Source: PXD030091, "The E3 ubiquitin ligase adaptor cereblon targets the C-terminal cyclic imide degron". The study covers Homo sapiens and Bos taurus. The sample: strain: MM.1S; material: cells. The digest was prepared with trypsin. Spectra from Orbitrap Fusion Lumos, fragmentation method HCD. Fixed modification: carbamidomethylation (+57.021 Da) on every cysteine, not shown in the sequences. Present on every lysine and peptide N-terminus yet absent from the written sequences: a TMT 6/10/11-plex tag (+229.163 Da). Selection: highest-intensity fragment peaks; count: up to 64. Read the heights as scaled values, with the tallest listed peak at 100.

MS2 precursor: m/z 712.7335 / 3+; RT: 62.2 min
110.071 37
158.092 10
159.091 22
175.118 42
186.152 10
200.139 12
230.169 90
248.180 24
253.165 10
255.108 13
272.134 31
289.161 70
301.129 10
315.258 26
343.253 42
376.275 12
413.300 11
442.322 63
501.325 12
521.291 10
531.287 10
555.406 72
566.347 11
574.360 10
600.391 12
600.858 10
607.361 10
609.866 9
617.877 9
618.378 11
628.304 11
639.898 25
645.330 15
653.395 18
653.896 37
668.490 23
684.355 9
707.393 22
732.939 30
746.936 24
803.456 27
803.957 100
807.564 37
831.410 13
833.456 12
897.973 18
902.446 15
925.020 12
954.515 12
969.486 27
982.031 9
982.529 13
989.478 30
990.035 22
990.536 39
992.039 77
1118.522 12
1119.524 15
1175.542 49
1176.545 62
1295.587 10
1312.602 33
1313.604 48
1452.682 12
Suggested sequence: LVLIRHGESAWNLENR (0.99)
Molecular formula: C92[13C]4H155N28[15N]O26
Calculated mass: 2135.1803 Da
Mass error: -0.7 ppm
Intensity explained: 60%
Cleavages seen: 14 of 15
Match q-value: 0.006
Source protein: Phosphoglycerate mutase 1 (PGAM1, P18669)
Taxon: Homo sapiens
Fragment annotation: y1 +R 175.118 | y2 +N 289.161 | y4 +LE 531.287 | y5 +N 645.330 | y6 +W 831.410 | y7 +A 902.446 | y8 +S 989.478 | y9 +E 1118.522 | y10 +G 1175.542 | y11 +H 1312.602 | b1 +L 343.253 | b2 +V 442.322 | b3 +L 555.406 | b4 +I 668.490 | b8^2+ 574.360 | b9^2+ +S 617.877 | b10^2+ +A 653.395 | b12^2+ +WN 803.456 | y1-NH3 158.092 | y2-NH3 272.134 | y5-NH3 628.304 | b5-NH3 807.564 | b7-NH3^2+ 501.325 | a1 315.258 | internal-WN 301.129 | immonium H 110.071 | immonium W 159.091 | tag ion 230.169 | b9^2+ iso1 618.378 | y9 iso1 1119.524 | y10 iso1 1176.545 | y11 iso1 1313.604